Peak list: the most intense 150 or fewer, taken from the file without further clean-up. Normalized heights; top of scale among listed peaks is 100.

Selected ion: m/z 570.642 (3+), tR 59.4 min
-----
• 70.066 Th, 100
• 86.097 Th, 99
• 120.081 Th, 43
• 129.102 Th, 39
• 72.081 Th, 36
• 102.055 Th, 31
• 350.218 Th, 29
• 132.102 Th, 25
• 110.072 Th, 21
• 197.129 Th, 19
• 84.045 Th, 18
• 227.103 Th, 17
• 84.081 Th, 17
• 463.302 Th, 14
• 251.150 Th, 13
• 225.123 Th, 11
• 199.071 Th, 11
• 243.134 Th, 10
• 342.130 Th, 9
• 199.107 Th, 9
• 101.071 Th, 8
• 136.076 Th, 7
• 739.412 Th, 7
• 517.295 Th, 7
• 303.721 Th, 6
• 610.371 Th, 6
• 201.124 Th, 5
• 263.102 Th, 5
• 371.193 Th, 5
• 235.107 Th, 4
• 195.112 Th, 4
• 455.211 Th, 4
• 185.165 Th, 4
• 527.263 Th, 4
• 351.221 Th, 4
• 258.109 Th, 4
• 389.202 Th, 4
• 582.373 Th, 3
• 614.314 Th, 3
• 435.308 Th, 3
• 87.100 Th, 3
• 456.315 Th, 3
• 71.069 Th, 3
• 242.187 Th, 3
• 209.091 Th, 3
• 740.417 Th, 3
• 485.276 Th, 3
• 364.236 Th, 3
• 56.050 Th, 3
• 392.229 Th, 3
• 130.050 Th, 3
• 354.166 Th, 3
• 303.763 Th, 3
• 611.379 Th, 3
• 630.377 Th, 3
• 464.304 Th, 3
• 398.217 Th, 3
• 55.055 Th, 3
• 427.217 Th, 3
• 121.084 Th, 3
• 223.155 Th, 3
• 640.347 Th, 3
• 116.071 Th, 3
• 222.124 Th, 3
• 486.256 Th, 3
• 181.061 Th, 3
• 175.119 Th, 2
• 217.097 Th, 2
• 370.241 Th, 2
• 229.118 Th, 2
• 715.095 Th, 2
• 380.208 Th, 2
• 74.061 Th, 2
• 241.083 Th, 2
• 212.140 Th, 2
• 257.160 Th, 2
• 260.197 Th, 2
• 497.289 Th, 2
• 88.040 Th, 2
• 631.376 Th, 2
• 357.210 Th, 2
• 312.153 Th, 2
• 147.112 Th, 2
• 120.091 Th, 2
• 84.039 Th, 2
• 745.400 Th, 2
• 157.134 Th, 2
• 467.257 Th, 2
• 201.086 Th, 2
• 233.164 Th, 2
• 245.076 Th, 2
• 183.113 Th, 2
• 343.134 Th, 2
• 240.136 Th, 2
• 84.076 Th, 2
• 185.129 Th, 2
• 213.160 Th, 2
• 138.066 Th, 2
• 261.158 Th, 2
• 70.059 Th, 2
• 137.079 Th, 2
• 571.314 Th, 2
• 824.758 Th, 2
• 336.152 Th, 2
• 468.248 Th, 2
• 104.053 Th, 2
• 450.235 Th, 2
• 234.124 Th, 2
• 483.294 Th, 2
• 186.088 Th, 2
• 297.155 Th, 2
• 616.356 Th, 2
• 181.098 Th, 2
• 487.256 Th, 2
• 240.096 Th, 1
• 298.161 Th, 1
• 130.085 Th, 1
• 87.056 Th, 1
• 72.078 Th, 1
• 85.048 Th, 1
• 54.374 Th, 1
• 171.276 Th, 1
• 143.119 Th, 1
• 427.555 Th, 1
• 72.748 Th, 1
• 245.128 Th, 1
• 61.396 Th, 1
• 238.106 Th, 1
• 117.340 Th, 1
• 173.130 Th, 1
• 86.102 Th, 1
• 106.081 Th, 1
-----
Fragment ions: 132.102: y1 +L, 389.202: y3 +QE, 517.295: y4 +K, 630.377: y5 +L, 745.400: y6 +D, 486.256: y8(2+) +PE, 213.160: b2 +VL, 350.218: b3 +H, 463.302: b4 +L, 610.371: b5 +F, 739.412: b6 +E, 243.134: y2-18, 371.193: y3-18, 185.165: a2, 435.308: a4, 582.373: a5, 199.107: int(EP-28), 201.124: int(DL-28), 209.091: int(EP-18), 223.155: int(LH-28), 227.103: int(EP), 229.118: int(DL), 233.164: int(LF-28), 240.096: int(QE-18), 242.187: int(LK), 245.076: int(ED), 251.150: int(LH), 257.160: int(KQ), 258.109: int(QE), 261.158: int(LF), 342.130: int(PED), 357.210: int(DLK), 364.236: int(LHL), 398.217: int(HLF), 455.211: int(PEDL), 487.256: int(LFEP), 527.263: int(HLFE), 70.066: imm. P, 72.081: imm. V, 84.045: imm. E-18, 84.081: imm. K-17, 86.097: imm. L/I, 88.040: imm. D, 101.071: imm. Q, 102.055: imm. E, 110.072: imm. H, 120.081: imm. F, 71.069: imm. P iso1, 85.048: imm. E-18 iso1, 87.100: imm. L/I iso1, 121.084: imm. F iso1, 343.134: int(PED) iso1, 351.221: b3 iso1, 464.304: b4 iso1, 611.379: b5 iso1, 631.376: y5 iso1, 740.417: b6 iso1
Top hit: VLHLFEPEDLKQEL
Confidence: confident, 99%
PTMs: none; Molecular formula: C79H124N18O24; Bond coverage: 10 of 13; Precursor neutral mass: 1708.904 Da; Residues the ladder does not order: V1-L2, P7-E8, Q12-E13

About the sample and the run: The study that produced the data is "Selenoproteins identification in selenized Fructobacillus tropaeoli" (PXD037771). Derived from Fructobacillus tropaeoli. The sample: strain: CRL 2034; material: cell-free extract; medium: MRSf; time: 24 h growth; extract: size-exclusion chromatography selenium peak fraction, trypsin digest. Digestion was done with trypsin. Measured on Q Exactive HF (HCD).